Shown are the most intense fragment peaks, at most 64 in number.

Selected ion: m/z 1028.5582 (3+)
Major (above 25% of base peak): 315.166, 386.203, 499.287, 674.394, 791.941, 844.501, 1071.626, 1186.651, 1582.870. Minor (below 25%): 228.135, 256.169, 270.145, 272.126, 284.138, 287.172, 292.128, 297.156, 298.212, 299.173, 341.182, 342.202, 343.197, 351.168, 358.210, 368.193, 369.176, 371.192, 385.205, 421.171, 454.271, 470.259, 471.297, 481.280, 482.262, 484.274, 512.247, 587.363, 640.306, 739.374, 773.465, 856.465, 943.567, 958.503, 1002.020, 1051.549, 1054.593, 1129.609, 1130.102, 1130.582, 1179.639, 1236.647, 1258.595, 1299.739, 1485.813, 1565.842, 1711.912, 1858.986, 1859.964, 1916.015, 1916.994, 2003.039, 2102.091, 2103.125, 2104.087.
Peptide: SNLAIIDVGVVSGFEPWLDQVAVSGNLKR
Conf.: 0.99
Modified residues: none
Calculated monoisotopic mass: 3082.6451 Da
Mass error: +2.5 ppm
Bonds covered: 20 of 28
Organism: Dreissena polymorpha
Observed mass: 3082.653 Da
Residues the ladder does not order: S1-L3, D7-V8, G9-V10, G25-R29
Peak identities:
| m/z | ion |
|---|---|
| 228.135 | int NL |
| 272.126 | int DVG |
| 284.138 | int PW |
| 287.172 | a3 |
| 292.128 | int SGF |
| 297.156 | b3-H2O |
| 298.212 | int LAI |
| 299.173 | int NLA |
| 315.166 | b3 |
| 342.202 | int IID |
| 343.197 | int GVVS |
| 358.210 | a4 |
| 368.193 | b4-H2O |
| 369.176 | b4-NH3 |
| 371.192 | int DVGV |
| 385.205 | int IDVG |
| 386.203 | b4 |
| 421.171 | int SGFE |
| 481.280 | b5-H2O |
| 482.262 | b5-NH3 |
| 499.287 | b5 |
| 512.247 | int PWLD |
| 587.363 | y5 |
| 640.306 | int PWLDQ |
| 674.394 | y6 |
| 739.374 | int PWLDQV |
| 773.465 | y7 |
| 791.941 | y14++ |
| 844.501 | y8 |
| 856.465 | y15++ |
| 943.567 | y9 |
| 958.503 | y17++ |
| 1002.020 | y18++ |
| 1051.549 | y19++ |
| 1054.593 | y10-NH3 |
| 1071.626 | y10 |
| 1129.609 | y21++ |
| 1130.102 | y21++ iso1 |
| 1186.651 | y11 |
| 1236.647 | y23++ |
| 1299.739 | y12 |
| 1485.813 | y13 |
| 1565.842 | y14-NH3 |
| 1582.870 | y14 |
| 1711.912 | y15 |
| 1858.986 | y16 |
| 1916.015 | y17 |
| 2003.039 | y18 |
| 2102.091 | y19 |

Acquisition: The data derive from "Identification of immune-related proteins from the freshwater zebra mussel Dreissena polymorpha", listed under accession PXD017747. Sample origin: Dreissena polymorpha. The peptides result from digestion with trypsin. MS instrument: Q Exactive HF.